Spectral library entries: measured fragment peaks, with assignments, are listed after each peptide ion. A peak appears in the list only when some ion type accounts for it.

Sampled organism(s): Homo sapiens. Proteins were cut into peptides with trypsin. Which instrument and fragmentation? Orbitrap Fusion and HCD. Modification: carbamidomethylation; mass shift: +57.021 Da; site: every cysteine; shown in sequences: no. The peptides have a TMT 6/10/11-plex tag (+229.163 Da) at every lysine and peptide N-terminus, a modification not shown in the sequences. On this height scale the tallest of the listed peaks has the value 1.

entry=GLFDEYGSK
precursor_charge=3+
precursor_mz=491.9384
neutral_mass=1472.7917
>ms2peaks
productMz:102.055; y:0.10; annotation:Imm-E
productMz:120.081; y:0.10; annotation:Imm-F
productMz:136.076; y:0.98; annotation:Imm-Y
productMz:145.061; y:0.02; annotation:internal GS
productMz:193.097; y:0.01; annotation:internal YG-28
productMz:217.082; y:0.01; annotation:internal DE-28
productMz:221.092; y:0.03; annotation:internal YG
productMz:230.170; y:0.12; annotation:tag ion
productMz:232.157; y:0.04; annotation:y2^2
productMz:245.077; y:0.06; annotation:internal DE
productMz:251.663; y:0.04; annotation:y3-18^2
productMz:263.102; y:0.02; annotation:internal FD
productMz:287.192; y:0.04; annotation:b1
productMz:333.195; y:0.02; annotation:y4-18^2
productMz:372.281; y:0.05; annotation:a2
productMz:376.276; y:0.28; annotation:y1
productMz:400.276; y:0.23; annotation:b2
productMz:445.297; y:0.01; annotation:y2-18
productMz:463.308; y:0.33; annotation:y2
productMz:502.319; y:0.11; annotation:y3-18
productMz:519.351; y:0.02; annotation:a3
productMz:520.329; y:1.00; annotation:y3
productMz:547.345; y:0.20; annotation:b3
productMz:662.372; y:0.79; annotation:b4
productMz:683.393; y:0.16; annotation:y4
productMz:763.420; y:0.23; annotation:a5
productMz:773.404; y:0.02; annotation:b5-18
productMz:791.414; y:0.86; annotation:b5
productMz:812.435; y:0.01; annotation:y5
productMz:926.478; y:0.02; annotation:a6
productMz:954.477; y:0.01; annotation:b6
productMz:1011.495; y:0.01; annotation:b7
$$$$
Conf.: confident

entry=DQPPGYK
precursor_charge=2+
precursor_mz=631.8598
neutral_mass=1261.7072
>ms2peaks
productMz:136.076; y:0.10; annotation:Imm-Y
productMz:230.170; y:0.47; annotation:tag ion
productMz:345.197; y:0.52; annotation:b1
productMz:347.210; y:0.03; annotation:y4^2
productMz:376.275; y:0.19; annotation:y1
productMz:395.736; y:0.15; annotation:y5^2
productMz:445.261; y:0.29; annotation:a2
productMz:473.256; y:0.66; annotation:b2
productMz:539.340; y:0.05; annotation:y2
productMz:570.311; y:0.14; annotation:b3
productMz:596.361; y:0.09; annotation:y3
productMz:622.856; y:0.05; annotation:parent-18^2
productMz:623.354; y:0.13; annotation:parent-17^2
productMz:675.402; y:0.03; annotation:y4-18
productMz:693.414; y:0.44; annotation:y4
productMz:724.380; y:0.04; annotation:b5
productMz:790.467; y:1.00; annotation:y5
productMz:859.448; y:0.03; annotation:a6
productMz:887.452; y:0.09; annotation:b6
productMz:901.503; y:0.23; annotation:y6-17
productMz:918.529; y:0.12; annotation:y6
$$$$
Conf.: confident

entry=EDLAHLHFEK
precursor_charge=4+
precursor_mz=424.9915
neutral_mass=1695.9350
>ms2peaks
productMz:102.055; y:0.05; annotation:Imm-E
productMz:110.071; y:0.75; annotation:Imm-H
productMz:120.081; y:0.71; annotation:Imm-F
productMz:181.108; y:0.02; annotation:internal AH-28
productMz:209.103; y:0.13; annotation:internal AH
productMz:223.155; y:0.17; annotation:internal HL-28
productMz:230.170; y:0.22; annotation:tag ion
productMz:244.157; y:0.02; annotation:y2-18^2
productMz:249.123; y:0.06; annotation:internal FE-28
productMz:251.150; y:0.22; annotation:internal HL
productMz:257.139; y:0.04; annotation:internal HF-28
productMz:277.118; y:0.02; annotation:internal FE
productMz:285.134; y:0.03; annotation:internal HF
productMz:322.187; y:0.11; annotation:internal LAH
productMz:326.697; y:0.02; annotation:y3^2
productMz:331.217; y:0.03; annotation:a1
productMz:347.202; y:0.06; annotation:y6^3
productMz:359.213; y:0.12; annotation:b1
productMz:359.249; y:0.02; annotation:y1-17
productMz:370.880; y:0.02; annotation:y7^3
productMz:376.275; y:0.59; annotation:y1
productMz:386.221; y:0.02; annotation:y4-18^2
productMz:388.209; y:0.03; annotation:internal HLH
productMz:395.226; y:0.19; annotation:y4^2
productMz:398.213; y:0.22; annotation:b5^2
productMz:451.769; y:0.05; annotation:y5^2
productMz:454.757; y:0.03; annotation:b6^2
productMz:474.240; y:1.00; annotation:b2
productMz:487.308; y:0.13; annotation:y2-18
productMz:505.318; y:0.53; annotation:y2
productMz:511.289; y:0.03; annotation:y6-18^2
productMz:520.298; y:0.09; annotation:y6^2
productMz:523.284; y:0.06; annotation:b7^2
productMz:555.817; y:0.07; annotation:y7^2
productMz:559.324; y:0.05; annotation:a3
productMz:587.324; y:0.33; annotation:b3
productMz:630.366; y:0.04; annotation:a4
productMz:652.388; y:0.39; annotation:y3
productMz:658.361; y:0.42; annotation:b4
productMz:767.425; y:0.04; annotation:a5
productMz:789.446; y:0.25; annotation:y4
productMz:795.420; y:0.21; annotation:b5
productMz:880.511; y:0.03; annotation:a6
productMz:902.529; y:0.05; annotation:y5
productMz:908.503; y:0.19; annotation:b6
$$$$
Conf.: confident

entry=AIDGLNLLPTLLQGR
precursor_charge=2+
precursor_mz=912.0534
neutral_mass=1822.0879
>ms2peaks
productMz:175.119; y:0.30; annotation:y1
productMz:230.170; y:1.00; annotation:tag ion
productMz:301.208; y:0.49; annotation:b1
productMz:529.318; y:0.69; annotation:b3
productMz:699.429; y:0.19; annotation:b5
productMz:767.445; y:0.19; annotation:y7-17
productMz:784.470; y:0.66; annotation:y7
productMz:813.475; y:0.27; annotation:b6
productMz:903.049; y:0.20; annotation:parent-18^2
productMz:903.543; y:0.26; annotation:parent-17^2
productMz:926.559; y:0.43; annotation:b7
productMz:1039.641; y:0.59; annotation:b8
productMz:1124.674; y:0.23; annotation:y10
productMz:1294.786; y:0.80; annotation:y12
productMz:1409.826; y:0.27; annotation:y13
productMz:1410.820; y:0.28; annotation:y13 M+1
productMz:1522.881; y:0.15; annotation:y14
$$$$
Conf.: confident

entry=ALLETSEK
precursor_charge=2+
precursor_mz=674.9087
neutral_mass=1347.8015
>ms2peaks
productMz:230.170; y:1.00; annotation:tag ion
productMz:273.212; y:0.11; annotation:a1
productMz:301.207; y:0.37; annotation:b1
productMz:376.275; y:0.59; annotation:y1
productMz:386.295; y:0.10; annotation:a2
productMz:414.291; y:0.35; annotation:b2
productMz:487.309; y:0.06; annotation:y2-18
productMz:505.317; y:0.14; annotation:y2
productMz:527.376; y:0.31; annotation:b3
productMz:592.345; y:0.26; annotation:y3
productMz:656.419; y:0.28; annotation:b4
productMz:665.905; y:0.13; annotation:parent-18^2
productMz:693.398; y:0.37; annotation:y4
productMz:757.473; y:0.10; annotation:b5
productMz:804.436; y:0.05; annotation:y5-18
productMz:822.440; y:0.35; annotation:y5
productMz:844.494; y:0.08; annotation:b6
productMz:935.527; y:0.46; annotation:y6
productMz:973.547; y:0.11; annotation:b7
productMz:1048.611; y:0.27; annotation:y7
$$$$
Conf.: confident